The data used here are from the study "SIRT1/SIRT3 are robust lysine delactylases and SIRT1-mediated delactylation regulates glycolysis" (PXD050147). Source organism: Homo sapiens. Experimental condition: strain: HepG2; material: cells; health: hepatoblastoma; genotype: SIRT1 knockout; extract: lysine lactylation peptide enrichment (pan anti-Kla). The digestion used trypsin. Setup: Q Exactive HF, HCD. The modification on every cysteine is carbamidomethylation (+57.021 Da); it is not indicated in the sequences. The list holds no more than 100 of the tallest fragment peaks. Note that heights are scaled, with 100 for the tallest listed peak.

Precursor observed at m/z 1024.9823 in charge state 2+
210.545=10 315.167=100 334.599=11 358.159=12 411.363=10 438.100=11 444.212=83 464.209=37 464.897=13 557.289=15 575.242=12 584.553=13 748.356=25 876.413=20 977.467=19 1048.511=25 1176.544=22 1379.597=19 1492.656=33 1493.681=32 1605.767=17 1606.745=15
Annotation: y(4) = 464.21 | y(7) = 748.36 | y(8) = 876.41 | y(9) = 977.47 | y(10) = 1048.51 | y(11) = 1176.54 | y(14) = 1492.66 | y(15) = 1605.77 | b(2) = 315.17 | b(3) = 444.21 | b(4) = 557.29
Best hit: NK[+72.0211]EINSDQATQGNISSDR, 0.75
Observed mass: 2047.950 Da